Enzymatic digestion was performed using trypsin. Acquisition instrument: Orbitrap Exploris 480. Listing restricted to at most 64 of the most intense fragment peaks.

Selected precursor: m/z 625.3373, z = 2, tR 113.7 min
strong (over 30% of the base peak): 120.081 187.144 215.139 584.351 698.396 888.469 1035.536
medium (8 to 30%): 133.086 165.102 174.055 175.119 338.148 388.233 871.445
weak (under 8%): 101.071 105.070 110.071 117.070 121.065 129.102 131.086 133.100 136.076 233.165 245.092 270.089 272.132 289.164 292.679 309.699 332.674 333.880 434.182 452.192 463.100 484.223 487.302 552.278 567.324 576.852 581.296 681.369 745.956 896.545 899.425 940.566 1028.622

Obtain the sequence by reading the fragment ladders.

The 2+ precursor ion, m/z 625.3373, has neutral mass 1248.660 Da.

The y ions, taken from the C-terminus, build up from water plus a proton (19.018):
y1 175.119: +156.101 = R
y2 289.164: +114.045 = N
y3 388.233: +99.069 = V
y4 487.302: +99.069 = V
y5 584.351: +97.049 = P
y6 698.396: +114.045 = N
y7 888.469: +190.073 = W(+3.99)
y8 1035.536: +147.067 = F
Taking the last y ion from MH+ leaves 214.13 = a gap that could be L/I + T

With a proton (1.007) as the starting point, the b ladder from the N-terminus reads:
b2 215.139: +214.132 = a gap that could be L/I + T
b 552.278: +337.139 = a gap that this step does not resolve

These singly charged ions give only part of the sequence: {214.132}FW(+3.99)NPVVNR.

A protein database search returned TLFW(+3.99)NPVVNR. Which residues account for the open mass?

TL weighs 214.132, for the gap of 214.132.
Peptide mass: 1248.662 Da (calculated).

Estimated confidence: 0.90
Fragment assignments: 175.119 = y1+ +R, 289.164 = y2+ +N, 388.233 = y3+ +V, 487.302 = y4+ +V, 584.351 = y5+ +P, 292.679 = y5++, 698.396 = y6+ +N, 888.469 = y7+ +W(+3.99), 1035.536 = y8+ +F, 215.139 = b2+ +TL, 552.278 = b4+ +FW(+3.99), 272.132 = y2-NH3+, 567.324 = y5-NH3+, 681.369 = y6-NH3+, 871.445 = y7-NH3+, 187.144 = a2+, 338.148 = FW(+3.99) internal, 452.192 = FW(+3.99)N internal, 120.081 = immonium F